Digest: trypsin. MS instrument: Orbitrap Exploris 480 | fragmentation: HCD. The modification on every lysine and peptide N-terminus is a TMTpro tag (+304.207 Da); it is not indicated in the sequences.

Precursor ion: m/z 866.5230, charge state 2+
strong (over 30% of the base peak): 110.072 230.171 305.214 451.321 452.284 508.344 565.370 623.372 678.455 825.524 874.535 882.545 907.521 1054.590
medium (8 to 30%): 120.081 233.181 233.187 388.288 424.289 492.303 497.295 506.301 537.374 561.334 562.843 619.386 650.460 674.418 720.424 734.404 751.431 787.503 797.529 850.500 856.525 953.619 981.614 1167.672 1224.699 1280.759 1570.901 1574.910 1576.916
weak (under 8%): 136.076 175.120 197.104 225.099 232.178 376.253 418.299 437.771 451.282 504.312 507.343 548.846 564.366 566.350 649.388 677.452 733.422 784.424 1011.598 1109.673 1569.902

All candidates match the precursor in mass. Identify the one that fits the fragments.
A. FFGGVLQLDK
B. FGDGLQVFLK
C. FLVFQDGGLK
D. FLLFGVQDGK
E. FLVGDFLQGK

Option D. Counting the matched b and y ions gives 4 for A, 3 for B, 7 for C, 17 for D and 9 for E.

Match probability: 99%
Interpreted peaks: 565.370 b2, 452.284 b1, 678.455 b3, 508.344 y2, 882.545 b5, 907.521 y6, 305.214 cleaved tag, 825.524 b4, 451.321 y1, 1054.590 y7, 623.372 y3, 424.289 a1, 751.431 y4, 981.614 b6, 537.374 a2, 1224.699 b8, 650.460 a3, 1167.672 y8, 797.529 a4, 850.500 y5, 734.404 y4-NH3, 953.619 a6, 1280.759 y9, 120.081 Imm-F, 1109.673 b7, 733.422 y4-H2O
Likely interfering peptide: AQGLISHIIYAQTLAM(ox)DK/3 at m/z 866.49, with 504.312 b2, 561.334 b3, 566.350 y2, 674.418 b4, 784.424 y4, 787.503 b5, 874.535 b6, 1011.598 b7